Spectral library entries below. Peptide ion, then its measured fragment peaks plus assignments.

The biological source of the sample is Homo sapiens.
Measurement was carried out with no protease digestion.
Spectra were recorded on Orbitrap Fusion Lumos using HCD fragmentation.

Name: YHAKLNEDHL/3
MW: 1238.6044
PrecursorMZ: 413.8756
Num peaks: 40
110.071 77 immonium H
120.081 18
129.102 66
132.102 20 y1
136.076 100 immonium Y
146.060 16
156.077 11
166.061 18
178.216 10
181.109 9 internal HA-CO
202.123 10
209.103 26 internal HA
220.119 13
221.103 18
225.098 9
248.114 14 y4-H2O^2
249.098 23
269.161 10 y2
273.135 16 a2
284.103 14
301.128 32 b2
304.103 41
306.491 20
359.521 39 y9^3
371.191 22
376.187 10
378.142 9
382.225 9
396.129 10
459.232 13
470.248 9 y8^2
473.231 9
473.734 11
513.233 13 y4
538.780 19 y9^2
540.764 9
579.278 10
627.274 19 y5
740.359 18 y6
808.396 17
Est. probability: 99%

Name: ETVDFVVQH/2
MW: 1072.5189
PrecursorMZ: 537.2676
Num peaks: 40
110.071 8 immonium H
120.081 21 immonium F
140.071 18
155.082 8
156.077 74 y1
158.081 8
173.129 12
185.092 25
195.077 14
203.103 25 a2
213.087 46 b2-H2O
215.103 20 internal VD
231.098 25 b2
235.108 13 internal DF-CO
243.134 10
248.114 8
249.099 11
263.103 16 internal DF
266.125 24 y2-H2O
266.150 15
267.109 42 y2-NH3
277.119 9
284.136 35 y2
294.145 29
312.155 21 b3-H2O
320.161 35
345.668 8
362.171 37 internal VDF
381.177 14
383.204 69 y3
427.182 62 b4-H2O
461.240 22 internal VDFV
482.273 57 y4
574.252 13 b5-H2O
629.341 56 y5
690.328 16
726.357 9 y6-H2O
744.368 100 y6
754.326 17
843.437 35 y7
Est. probability: 99%

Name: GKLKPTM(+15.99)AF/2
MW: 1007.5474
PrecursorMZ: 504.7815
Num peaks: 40
120.081 27 immonium F
129.102 100
136.076 14
166.086 43 y1
169.097 9 b2-NH3
182.081 20
186.124 61 b2
201.124 10
237.124 29 y2
239.103 13
242.186 13 internal KL
281.197 23 b3-H2O
299.208 29 b3
345.719 8
346.143 10 internal PTM(+15.99)
354.724 27
376.245 10
384.160 8 y3
386.723 13 b7^2
390.243 15
408.245 29
417.181 16 internal PTM(+15.99)A
422.242 22 b8^2
427.303 17 b4
472.783 37 parent-CH4SO^2
481.778 9
518.261 17 y5-CH4SO
564.254 14 y5-H2O
582.260 57 y5
646.356 9 y6-CH4SO
658.360 10
708.441 14 b7-CH4SO
710.355 27 y6
727.319 8
759.441 20 y7-CH4SO
772.439 17 b7
779.397 9
779.478 17 b8-CH4SO
823.439 57 y7
843.477 19 b8
Est. probability: 99%